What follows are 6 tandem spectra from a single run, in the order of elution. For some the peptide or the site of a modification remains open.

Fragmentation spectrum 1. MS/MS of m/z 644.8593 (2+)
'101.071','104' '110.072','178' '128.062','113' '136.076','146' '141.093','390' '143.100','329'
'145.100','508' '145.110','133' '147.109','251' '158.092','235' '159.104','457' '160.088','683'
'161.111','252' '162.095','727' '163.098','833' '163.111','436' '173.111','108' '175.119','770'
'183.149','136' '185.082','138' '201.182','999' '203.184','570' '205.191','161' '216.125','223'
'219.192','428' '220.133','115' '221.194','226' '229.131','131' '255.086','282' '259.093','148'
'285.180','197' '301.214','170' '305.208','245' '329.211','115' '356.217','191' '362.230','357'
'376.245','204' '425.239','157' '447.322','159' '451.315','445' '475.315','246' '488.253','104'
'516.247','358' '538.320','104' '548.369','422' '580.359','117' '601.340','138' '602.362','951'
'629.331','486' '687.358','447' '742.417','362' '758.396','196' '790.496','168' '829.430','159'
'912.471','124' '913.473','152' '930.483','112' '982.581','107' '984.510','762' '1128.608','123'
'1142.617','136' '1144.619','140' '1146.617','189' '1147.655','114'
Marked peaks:
ion	m/z
y1 +R	175.119
y6	602.362
y9 +D(-h2o)VD	913.473
b1 +(itraq8)-A	376.245
b4 +D(-h2o)VD	687.358
b5 +A	758.396
b6 +A	829.430
b7 +T	930.483
y1-NH3	158.092
y2-NH3	229.131
b7-H2O	912.471
Proposed sequence: (itraq8)-AD(-h2o)VDAATLAR
Confidence: 0.45
Other possibilities: (itraq8)-ADVD(-h2o)AATLAR (prob. 0.45)
The site of the modification is ambiguous.
Organism: Homo sapiens

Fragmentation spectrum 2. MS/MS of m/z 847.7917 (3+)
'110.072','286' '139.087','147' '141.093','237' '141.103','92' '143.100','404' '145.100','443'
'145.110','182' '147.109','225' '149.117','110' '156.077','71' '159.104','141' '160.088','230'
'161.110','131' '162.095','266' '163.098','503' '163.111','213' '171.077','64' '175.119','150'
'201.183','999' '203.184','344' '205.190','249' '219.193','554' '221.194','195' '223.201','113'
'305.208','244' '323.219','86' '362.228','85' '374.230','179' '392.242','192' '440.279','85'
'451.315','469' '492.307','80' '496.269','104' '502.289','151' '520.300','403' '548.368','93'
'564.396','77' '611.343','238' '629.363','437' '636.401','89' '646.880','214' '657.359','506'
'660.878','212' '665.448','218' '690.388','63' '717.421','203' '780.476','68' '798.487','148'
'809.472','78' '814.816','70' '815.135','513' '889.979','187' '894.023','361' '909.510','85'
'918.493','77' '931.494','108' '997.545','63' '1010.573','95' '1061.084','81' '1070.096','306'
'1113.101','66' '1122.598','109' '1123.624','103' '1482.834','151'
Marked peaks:
ion	m/z
y1 +K(itraq8)	451.315
y2 +L	564.396
y3 +T	665.448
y4 +D	780.476
y5 +E	909.510
y6 +T	1010.573
y10	1482.834
imm(H)	110.072
Proposed sequence: (itraq8)-NMRSQHPYVLTEDTLK(itraq8) at M+1
Confidence: 0.50
Other possibilities: (itraq8)-N(deam)MRSQHPYVLTEDTLK(itraq8) (prob. 0.20); (itraq8)-NMRSQ(deam)HPYVLTEDTLK(itraq8) (prob. 0.10)
A deamidated peptide is hard to tell from a heavier isotope of the unmodified one.

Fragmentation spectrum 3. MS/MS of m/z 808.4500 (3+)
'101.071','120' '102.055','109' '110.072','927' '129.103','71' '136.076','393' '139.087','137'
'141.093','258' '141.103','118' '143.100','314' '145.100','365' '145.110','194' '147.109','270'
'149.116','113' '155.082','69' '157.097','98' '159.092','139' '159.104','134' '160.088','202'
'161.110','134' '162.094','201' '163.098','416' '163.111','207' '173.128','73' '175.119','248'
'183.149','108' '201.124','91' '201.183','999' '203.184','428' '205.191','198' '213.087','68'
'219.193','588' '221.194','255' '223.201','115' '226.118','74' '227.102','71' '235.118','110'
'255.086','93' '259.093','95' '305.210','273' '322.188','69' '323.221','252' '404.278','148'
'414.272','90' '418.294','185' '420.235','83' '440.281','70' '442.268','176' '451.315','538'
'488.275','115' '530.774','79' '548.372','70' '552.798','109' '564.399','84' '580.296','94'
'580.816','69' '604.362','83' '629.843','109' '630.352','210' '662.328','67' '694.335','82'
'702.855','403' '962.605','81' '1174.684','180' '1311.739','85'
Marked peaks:
ion	m/z
y1 +K(itraq8)	451.315
y2 +L	564.399
b6^2	488.275
b7^2 +E	552.798
b10^2 +AND	702.855
b10-NH3^2	694.335
imm(Q)	101.071
imm(E)	102.055
whole tag	305.210
Proposed sequence: (itraq8)-GRDTLQEANDILN(deam)NLK(itraq8)
Confidence: 0.20
Other possibilities: (itraq8)-GRDTLQEANDILNNLK(itraq8) at M+1 (prob. 0.20); (itraq8)-GRDTLQEANDILNN(deam)LK(itraq8) (prob. 0.10)
A deamidated peptide is hard to tell from a heavier isotope of the unmodified one.

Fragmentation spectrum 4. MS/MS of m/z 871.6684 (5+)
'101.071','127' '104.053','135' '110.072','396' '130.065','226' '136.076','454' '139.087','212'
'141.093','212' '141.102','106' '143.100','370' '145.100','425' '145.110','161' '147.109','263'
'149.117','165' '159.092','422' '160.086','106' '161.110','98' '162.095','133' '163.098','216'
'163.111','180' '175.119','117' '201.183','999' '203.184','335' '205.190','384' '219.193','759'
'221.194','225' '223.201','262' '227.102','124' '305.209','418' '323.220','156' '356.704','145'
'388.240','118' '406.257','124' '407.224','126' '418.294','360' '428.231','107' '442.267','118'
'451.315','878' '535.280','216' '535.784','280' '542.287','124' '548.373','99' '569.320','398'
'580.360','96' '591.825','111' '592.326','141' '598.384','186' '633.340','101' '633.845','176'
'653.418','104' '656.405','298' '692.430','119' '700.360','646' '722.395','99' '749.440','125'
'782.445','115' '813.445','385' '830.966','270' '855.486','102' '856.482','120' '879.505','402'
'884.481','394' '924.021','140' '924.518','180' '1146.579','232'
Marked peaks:
ion	m/z
y1 +K(itraq8)	451.315
y3 +TT	653.418
y4 +E	782.445
y5 +P	879.505
y6^2 +K(itraq8)	656.405
y8^2 +AD	749.440
y9^2 +Y	830.966
y11^2 +SV	924.021
b1 +(itraq8)-T	406.257
b2 +Y	569.320
b3 +M	700.360
b4 +L	813.445
b5 +A	884.481
b7 +FD	1146.579
a5	856.482
imm(M)	104.053
imm(Y)	136.076
imm(W)	159.092
whole tag	305.209
y11^2 isotope	924.518
Proposed sequence: (itraq8)-TYMLAFDVNDEK(itraq8)NWGLSVYADK(itraq8)PETTK(itraq8) at M+2
Confidence: 0.80
Other possibilities: (itraq8)-TYMLAFDVN(deam)DEK(itraq8)NWGLSVYADK(itraq8)PETTK(itraq8) at M+1 (prob. 0.10); (itraq8)-TYMLAFDVNDEK(itraq8)N(deam)WGLSVYADK(itraq8)PETTK(itraq8) at M+1 (prob. 0.05)
A deamidated peptide is hard to tell from a heavier isotope of the unmodified one.
Organism: Homo sapiens

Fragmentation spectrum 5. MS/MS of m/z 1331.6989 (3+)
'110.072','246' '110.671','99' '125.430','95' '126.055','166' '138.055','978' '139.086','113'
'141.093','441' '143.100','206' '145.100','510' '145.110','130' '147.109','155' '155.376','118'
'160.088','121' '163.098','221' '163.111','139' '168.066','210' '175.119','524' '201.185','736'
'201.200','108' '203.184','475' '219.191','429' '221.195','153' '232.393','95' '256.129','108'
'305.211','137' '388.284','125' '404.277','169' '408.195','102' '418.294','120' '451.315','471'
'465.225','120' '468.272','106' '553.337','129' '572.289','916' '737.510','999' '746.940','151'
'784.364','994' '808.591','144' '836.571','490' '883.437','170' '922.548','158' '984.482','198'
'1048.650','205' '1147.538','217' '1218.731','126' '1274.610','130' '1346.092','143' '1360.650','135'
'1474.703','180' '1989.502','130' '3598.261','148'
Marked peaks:
ion	m/z
y1 +R	175.119
y4 +SYF	572.289
y6 +PD	784.364
y7 +V	883.437
y8 +T	984.482
y9 +Y	1147.538
y11 +NV	1360.650
y12 +N	1474.703
b1 +(itraq8)-K(itraq8)	737.510
b2 +V	836.571
b4 +PD	1048.650
b5^2 +G	553.337
b12^2	922.548
a2	808.591
internal-PSA	256.129
internal-LYM	408.195
imm(H)	110.072
whole tag	305.211
Proposed sequence: (itraq8)-K(itraq8)VPDGLPSALEQLYMEHNNVYTVPDSYFR at M+2
Confidence: 0.90
Intensity explained: 44%; Bonds covered: 13 of 28; Organism: Homo sapiens; Order not fixed by the main ion series: P3-D4, L6-Q12, L13-H17, N19-V20, P24-D25, S26-F28

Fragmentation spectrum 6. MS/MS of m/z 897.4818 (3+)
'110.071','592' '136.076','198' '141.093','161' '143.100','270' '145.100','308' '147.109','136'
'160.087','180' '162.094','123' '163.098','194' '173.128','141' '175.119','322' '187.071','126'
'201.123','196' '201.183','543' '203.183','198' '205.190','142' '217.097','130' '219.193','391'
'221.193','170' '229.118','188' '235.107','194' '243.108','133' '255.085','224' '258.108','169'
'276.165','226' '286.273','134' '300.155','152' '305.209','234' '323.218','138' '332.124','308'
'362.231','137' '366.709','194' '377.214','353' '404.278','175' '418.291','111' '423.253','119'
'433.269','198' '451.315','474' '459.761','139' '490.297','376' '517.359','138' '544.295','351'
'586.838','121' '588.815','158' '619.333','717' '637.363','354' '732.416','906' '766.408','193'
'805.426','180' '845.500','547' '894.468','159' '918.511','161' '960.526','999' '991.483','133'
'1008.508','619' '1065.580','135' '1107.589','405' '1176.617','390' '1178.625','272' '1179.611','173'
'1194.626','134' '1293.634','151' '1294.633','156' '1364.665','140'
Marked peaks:
ion	m/z
y1 +R	175.119
b1 +(itraq8)-G	362.231
b6	960.526
b7 +F	1107.589
b8 +S	1194.626
b13^2	894.468
b8-H2O	1176.617
b8-H2O^2	588.815
imm(Y)	136.076
whole tag	305.209
Proposed sequence: (itraq8)-GELERAFSYYGPLRTVWIAR at M+2
Confidence: 0.50

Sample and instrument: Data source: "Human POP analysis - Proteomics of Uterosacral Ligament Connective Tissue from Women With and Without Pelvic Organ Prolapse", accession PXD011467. Sample species: Homo sapiens. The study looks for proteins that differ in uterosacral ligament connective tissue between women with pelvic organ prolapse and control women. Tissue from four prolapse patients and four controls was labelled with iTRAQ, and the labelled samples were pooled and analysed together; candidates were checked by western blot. Proteolysis: trypsin. The instrument was Q Exactive.